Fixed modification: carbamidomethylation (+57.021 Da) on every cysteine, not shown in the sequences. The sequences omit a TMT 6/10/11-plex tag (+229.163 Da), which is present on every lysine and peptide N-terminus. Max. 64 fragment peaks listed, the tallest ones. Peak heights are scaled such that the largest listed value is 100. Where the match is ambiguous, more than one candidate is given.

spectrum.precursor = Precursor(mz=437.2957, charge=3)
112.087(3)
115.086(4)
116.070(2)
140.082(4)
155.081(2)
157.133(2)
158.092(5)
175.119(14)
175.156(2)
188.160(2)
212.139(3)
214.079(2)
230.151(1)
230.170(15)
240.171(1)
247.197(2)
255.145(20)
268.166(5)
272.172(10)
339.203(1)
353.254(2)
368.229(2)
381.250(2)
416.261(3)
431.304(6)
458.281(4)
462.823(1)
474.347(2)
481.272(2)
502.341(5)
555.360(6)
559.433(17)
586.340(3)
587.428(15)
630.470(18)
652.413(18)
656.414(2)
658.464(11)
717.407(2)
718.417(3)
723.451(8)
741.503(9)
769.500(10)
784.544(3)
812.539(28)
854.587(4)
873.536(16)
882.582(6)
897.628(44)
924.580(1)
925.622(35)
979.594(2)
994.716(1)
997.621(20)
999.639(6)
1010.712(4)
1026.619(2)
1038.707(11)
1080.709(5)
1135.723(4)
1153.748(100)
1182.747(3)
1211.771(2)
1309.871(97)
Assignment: KAPGIIPR, 99%
Modifications: only the fixed ones
Mass error: +0.4 ppm
Bond coverage: 7 of 7
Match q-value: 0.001
Protein: ATP synthase F(1) complex subunit alpha, mitochondrial (ATP5F1A, P25705)
Position in protein: 175-182
Termini: one end was not made by the enzyme
Ions assigned:
112.087(3) = imm(R-NH3)
115.086(4) = ?
116.070(2) = ?
140.082(4) = ?
155.081(2) = ?
157.133(2) = ?
158.092(5) = y(1)-NH3
175.119(14) = y(1)
175.156(2) = ?
188.160(2) = ?
212.139(3) = ?
214.079(2) = ?
230.151(1) = ?
230.170(15) = whole tag
240.171(1) = ?
247.197(2) = ?
255.145(20) = y(2)-NH3
268.166(5) = internal PGI
272.172(10) = y(2)
339.203(1) = internal APGI
353.254(2) = ?
368.229(2) = y(3)-NH3
381.250(2) = internal PGII
416.261(3) = ?
431.304(6) = ?
458.281(4) = ?
462.823(1) = ?
474.347(2) = ?
481.272(2) = ?
502.341(5) = ?
555.360(6) = y(5)
559.433(17) = a(1)
586.340(3) = ?
587.428(15) = b(1)
630.470(18) = a(2)
652.413(18) = y(6)
656.414(2) = ?
658.464(11) = b(2)
717.407(2) = ?
718.417(3) = ?
723.451(8) = y(7)
741.503(9) = ?
769.500(10) = ?
784.544(3) = a(4)
812.539(28) = b(4)
854.587(4) = ?
873.536(16) = ?
882.582(6) = ?
897.628(44) = a(5)
924.580(1) = ?
925.622(35) = b(5)
979.594(2) = ?
994.716(1) = ?
997.621(20) = ?
999.639(6) = ?
1010.712(4) = a(6)
1026.619(2) = ?
1038.707(11) = b(6)
1080.709(5) = ?
1135.723(4) = ?
1153.748(100) = ?
1182.747(3) = ?
1211.771(2) = ?
1309.871(97) = parent

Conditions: The sample under study is from Homo sapiens. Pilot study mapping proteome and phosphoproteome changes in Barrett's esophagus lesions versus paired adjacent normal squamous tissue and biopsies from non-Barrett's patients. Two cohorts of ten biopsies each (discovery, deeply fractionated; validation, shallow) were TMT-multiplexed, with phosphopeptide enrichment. Sample conditions: material: esophageal biopsy; multiplexed: Barrett's esophagus, paired adjacent normal and non-Barrett's control biopsies. Digestion: trypsin. Note that the instrument was Q Exactive HF-X. Multiply charged fragments may be listed at their singly charged m/z, since the data were charge-deconvoluted.